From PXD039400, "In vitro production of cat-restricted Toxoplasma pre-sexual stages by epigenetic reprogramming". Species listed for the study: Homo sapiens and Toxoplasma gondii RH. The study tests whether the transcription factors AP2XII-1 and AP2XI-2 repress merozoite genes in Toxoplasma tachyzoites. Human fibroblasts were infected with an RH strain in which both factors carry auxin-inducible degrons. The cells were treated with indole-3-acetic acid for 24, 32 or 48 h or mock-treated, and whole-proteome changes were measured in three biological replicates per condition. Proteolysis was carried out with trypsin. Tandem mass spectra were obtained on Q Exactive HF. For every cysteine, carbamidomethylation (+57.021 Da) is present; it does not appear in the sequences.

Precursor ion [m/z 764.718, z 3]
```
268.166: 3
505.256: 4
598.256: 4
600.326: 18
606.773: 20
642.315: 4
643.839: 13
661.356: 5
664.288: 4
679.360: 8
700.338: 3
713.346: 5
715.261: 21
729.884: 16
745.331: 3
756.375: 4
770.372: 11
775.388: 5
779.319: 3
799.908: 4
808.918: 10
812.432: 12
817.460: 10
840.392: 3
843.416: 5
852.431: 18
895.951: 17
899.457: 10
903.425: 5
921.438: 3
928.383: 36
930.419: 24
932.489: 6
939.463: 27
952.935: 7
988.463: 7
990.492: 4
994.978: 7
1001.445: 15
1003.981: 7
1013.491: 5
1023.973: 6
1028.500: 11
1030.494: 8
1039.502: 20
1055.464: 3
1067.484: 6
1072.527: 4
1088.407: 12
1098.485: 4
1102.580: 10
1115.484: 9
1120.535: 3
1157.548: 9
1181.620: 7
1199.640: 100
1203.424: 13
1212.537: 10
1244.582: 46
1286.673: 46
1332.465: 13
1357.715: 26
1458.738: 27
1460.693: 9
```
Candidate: LTAESSSSATASPGIDRPGTTGTK
Reliability: 0.99
Other contenders: none in contention
Mods: none
Elemental formula: C93H158N28O39
Theoretical neutral mass: 2291.1241 Da
Intensity explained: 54%
Bonds covered: 14 of 23
Protein match: Inhibitor of STAT1-dependent transcription TgIST (TGRH88_087790, A0A7J6KA90)
Residues: 352-375
Residues the ladder does not order: L1-T2, S8-A9, G14-I15, P18-K24
Peak labels: {"b3-H2O": 268.166, "y12++": 600.326, "y13++": 643.839, "y7": 661.356, "y14++": 679.360, "y15++": 729.884, "b8-H2O": 745.331, "y17-H2O++": 799.908, "y17++": 808.918, "y8": 817.460, "y18-H2O++": 843.416, "y18++": 852.431, "y19++": 895.951, "y9": 932.489, "y20++": 939.463, "b11-H2O": 988.463, "y21-H2O++": 994.978, "y21++": 1003.981, "y22-H2O++": 1030.494, "y22++": 1039.502, "y11": 1102.580, "y12-H2O": 1181.620, "y12": 1199.640, "y13": 1286.673, "y14": 1357.715, "y15": 1458.738}